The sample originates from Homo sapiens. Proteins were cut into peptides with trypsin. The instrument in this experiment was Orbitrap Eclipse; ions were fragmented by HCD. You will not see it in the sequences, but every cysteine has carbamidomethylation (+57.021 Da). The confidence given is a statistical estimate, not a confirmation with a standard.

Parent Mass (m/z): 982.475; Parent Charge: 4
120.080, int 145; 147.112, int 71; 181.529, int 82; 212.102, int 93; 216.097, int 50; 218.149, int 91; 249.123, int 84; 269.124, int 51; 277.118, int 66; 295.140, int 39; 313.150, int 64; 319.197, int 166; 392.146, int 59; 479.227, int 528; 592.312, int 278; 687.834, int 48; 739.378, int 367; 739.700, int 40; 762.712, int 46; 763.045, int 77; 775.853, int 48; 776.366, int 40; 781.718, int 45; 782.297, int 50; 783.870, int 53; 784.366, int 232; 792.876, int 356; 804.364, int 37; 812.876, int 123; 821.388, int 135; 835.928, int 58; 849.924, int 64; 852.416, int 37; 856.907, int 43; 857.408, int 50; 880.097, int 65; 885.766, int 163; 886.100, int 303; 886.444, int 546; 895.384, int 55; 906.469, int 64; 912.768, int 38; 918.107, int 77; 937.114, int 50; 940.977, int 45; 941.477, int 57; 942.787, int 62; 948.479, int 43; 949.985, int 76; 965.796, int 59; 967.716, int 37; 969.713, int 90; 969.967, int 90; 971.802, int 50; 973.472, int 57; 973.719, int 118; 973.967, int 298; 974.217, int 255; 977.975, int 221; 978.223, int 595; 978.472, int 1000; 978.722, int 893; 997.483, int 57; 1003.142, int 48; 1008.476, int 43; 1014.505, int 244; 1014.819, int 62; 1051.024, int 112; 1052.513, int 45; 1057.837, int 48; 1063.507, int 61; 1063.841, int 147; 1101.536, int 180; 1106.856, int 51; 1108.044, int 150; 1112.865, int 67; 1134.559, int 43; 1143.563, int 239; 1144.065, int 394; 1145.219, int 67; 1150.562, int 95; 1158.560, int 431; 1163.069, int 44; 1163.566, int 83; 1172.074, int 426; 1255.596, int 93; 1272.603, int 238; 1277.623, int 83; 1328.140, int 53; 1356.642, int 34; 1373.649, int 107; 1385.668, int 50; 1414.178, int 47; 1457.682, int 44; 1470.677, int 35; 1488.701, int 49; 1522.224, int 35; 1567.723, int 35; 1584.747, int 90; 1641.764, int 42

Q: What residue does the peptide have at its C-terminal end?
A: That is lysine (K).

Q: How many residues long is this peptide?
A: Its length is 36 residues.

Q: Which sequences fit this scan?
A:
1. FEDENFILKHTGPGILSMANAGPNTNGSQFFICTAK | 0.99

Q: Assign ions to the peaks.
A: y(1) = 147.112 | y(2) = 218.149 | y(3) = 319.197 | y(4) = 479.227 | y(5) = 592.312 | y(6) = 739.378 | y(7) = 886.444 | y(8) = 1014.505 | y(9) = 1101.536 | y(10) = 1158.560 | y(11) = 1272.603 | y(12) = 1373.649 | y(14) = 1584.747 | y(14) 2+ = 792.876 | y(15) = 1641.764 | y(15) 2+ = 821.388 | y(16) 2+ = 856.907 | b(2) = 277.118 | b(3) = 392.146 | b(6) = 782.297 | b(7) = 895.384 | b(11) 2+ = 687.834 | b(15) 2+ = 849.924 | b(16) 2+ = 906.469 | b(17) 2+ = 949.985 | b(19) 2+ = 1051.024 | b(20) 2+ = 1108.044 | b(21) 2+ = 1143.563 | b(21) 3+ = 762.712 | b(22) 2+ = 1172.074 | b(22) 3+ = 781.718 | b(24) 2+ = 1277.623 | b(25) 2+ = 1328.140 | b(25) 3+ = 885.766 | b(27) 3+ = 942.787 | b(28) 3+ = 971.802 | b(30) 3+ = 1063.507 | y(8)-NH3 = 997.483 | y(13)-NH3 = 1470.677 | y(14)-H2O 2+ = 783.870 | y(15)-NH3 2+ = 812.876 | b(17)-H2O 2+ = 940.977 | b(17)-NH3 2+ = 941.477 | b(21)-H2O 2+ = 1134.559 | b(22)-H2O 2+ = 1163.069 | b(22)-NH3 2+ = 1163.566 | a(2) = 249.123 | p-H2O 4+ = 977.975 | p-NH3 4+ = 978.223 | int(PN) = 212.102 | int(NT) = 216.097 | int(GPN) = 269.124 | int(PNT-H2O) = 295.140 | int(PNT) = 313.150 | immonium F = 120.080 | b(21) 3+ M+1 = 763.045 | y(16) 2+ M+1 = 857.408 | b(25) 3+ M+1 = 886.100 | p-NH3 4+ M+1 = 978.472 | p-NH3 4+ M+2 = 978.722 | b(30) 3+ M+1 = 1063.841 | b(21) 2+ M+1 = 1144.065

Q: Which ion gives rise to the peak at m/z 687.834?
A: The signal at m/z 687.834 is annotated b(11) 2+: the first 11 residues (FEDENFILKHT), charge 2+.

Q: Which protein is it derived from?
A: Peptidyl-prolyl cis-trans isomerase A (PPIA, P62937), residues 83 to 118.

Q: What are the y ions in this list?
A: y1, y2, y3, y4, y5, y6, y7, y8, y9, y10, y11, y12, y14, y15 and y16.

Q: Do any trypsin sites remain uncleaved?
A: Cleavage was missed after K9, for a total of 1.